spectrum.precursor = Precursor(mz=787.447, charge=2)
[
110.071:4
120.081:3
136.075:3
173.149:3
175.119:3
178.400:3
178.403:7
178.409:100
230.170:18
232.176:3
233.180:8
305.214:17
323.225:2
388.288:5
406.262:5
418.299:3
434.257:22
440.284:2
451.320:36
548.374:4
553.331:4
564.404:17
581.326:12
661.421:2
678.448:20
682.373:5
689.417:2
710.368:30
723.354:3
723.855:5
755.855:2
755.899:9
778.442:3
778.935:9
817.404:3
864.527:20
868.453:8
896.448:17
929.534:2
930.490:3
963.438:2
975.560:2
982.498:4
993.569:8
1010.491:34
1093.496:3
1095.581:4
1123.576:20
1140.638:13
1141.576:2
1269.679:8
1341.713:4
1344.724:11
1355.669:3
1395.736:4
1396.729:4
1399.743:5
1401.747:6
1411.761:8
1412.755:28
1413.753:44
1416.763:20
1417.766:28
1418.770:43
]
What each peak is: y1 451.320; y2 564.404; y3 678.448; y4 864.527; y5 993.569; y6 1140.638; b1 434.257; b2 581.326; b3 710.368; b4 896.448; b5 1010.491; b6 1123.576; y3-NH3 661.421; y5-H2O 975.560; a1 406.262; a2 553.331; a3 682.373; a4 868.453; a5 982.498; a6 1095.581; precursor-H2O++ 778.442; precursor-NH3++ 778.935; imm. F 120.081; cleaved tag 305.214
Best candidate: (+304.21)-EFEWNLK(+304.21) (confidence 99%)
PTMs: a TMTpro tag on the N-terminus and a TMTpro tag on K7 | Formula: C62[13C]14H114N12[15N]4O19 | Calculated monoisotopic mass: 1572.8797 Da | Matched intensity: 43% | Bond coverage: 6 of 6 | Protein match: YTH domain-containing family protein 1 (YTHDF1, Q9BYJ9) | Residues: 381-387 | Neutral mass: 1572.879 Da

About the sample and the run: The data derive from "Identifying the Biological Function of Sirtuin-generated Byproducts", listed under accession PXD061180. Sample: Homo sapiens. Conditions of this sample: strain: HCT116; material: cell lysate; extract: soluble fraction after 48-58 °C heat gradient; multiplexed treatments: water control, O-acetyl-ADP-ribose, ADP-ribose, nicotinamide, NAD, AMP (1 mM each). The digesting enzyme was trypsin. Precursors were fragmented using HCD; instrument: Orbitrap Fusion Lumos.